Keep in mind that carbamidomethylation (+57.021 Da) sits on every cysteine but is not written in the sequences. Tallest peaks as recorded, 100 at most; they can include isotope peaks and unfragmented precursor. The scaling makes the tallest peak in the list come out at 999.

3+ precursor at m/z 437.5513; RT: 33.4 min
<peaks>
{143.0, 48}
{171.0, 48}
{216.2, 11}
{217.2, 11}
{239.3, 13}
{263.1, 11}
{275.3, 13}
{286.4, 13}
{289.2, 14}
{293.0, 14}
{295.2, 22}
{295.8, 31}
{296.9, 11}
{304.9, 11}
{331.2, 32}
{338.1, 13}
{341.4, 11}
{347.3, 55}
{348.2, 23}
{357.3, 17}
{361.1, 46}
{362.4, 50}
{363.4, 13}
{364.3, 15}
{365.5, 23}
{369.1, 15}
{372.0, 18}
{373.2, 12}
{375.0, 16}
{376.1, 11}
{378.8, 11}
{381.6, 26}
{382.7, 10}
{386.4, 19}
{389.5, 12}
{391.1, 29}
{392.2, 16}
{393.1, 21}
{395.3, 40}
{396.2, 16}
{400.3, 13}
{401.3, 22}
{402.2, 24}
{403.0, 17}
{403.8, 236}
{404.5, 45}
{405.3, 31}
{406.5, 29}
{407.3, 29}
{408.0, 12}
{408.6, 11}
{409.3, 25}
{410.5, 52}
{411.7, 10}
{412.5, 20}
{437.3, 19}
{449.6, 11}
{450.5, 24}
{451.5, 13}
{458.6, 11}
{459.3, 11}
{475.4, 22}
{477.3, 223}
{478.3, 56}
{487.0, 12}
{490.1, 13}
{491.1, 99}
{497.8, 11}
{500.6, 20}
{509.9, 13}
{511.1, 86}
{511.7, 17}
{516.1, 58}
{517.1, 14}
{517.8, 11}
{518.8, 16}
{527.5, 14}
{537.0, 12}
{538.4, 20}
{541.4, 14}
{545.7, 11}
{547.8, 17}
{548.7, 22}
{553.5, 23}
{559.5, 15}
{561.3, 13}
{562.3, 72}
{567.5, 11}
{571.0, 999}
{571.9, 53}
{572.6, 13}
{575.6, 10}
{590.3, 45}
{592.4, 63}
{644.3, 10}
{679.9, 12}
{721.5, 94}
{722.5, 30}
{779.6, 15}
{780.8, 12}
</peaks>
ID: GICKDFLDSKQ, 0.99
Mass error: -1.2 ppm | Share of listed intensity explained: 45% | Protein match: Cochlin (COCH, O42163) | Observed mass: 1309.632 Da
Marked peaks: 571.0: y9 2+, 477.3: y4, 491.1: y8 2+, 721.5: b6, 478.3: y4 isotope, 362.4: y3, 590.3: y5, 331.2: b3, 295.8: y5 2+, 722.5: b6 isotope, 475.4: b8 2+, 363.4: y3 isotope

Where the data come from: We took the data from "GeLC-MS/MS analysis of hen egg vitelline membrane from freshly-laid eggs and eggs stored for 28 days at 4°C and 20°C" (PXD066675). This sample is of Gallus gallus origin. Recorded for this sample: strain: Lohmann Tradition laying hens; material: egg vitelline membrane; time: 28 days storage; treatment: storage at 4 °C. Digestion enzyme: trypsin. Spectrometer: LTQ Orbitrap Velos. Expect fragment mass errors of up to 0.5 m/z.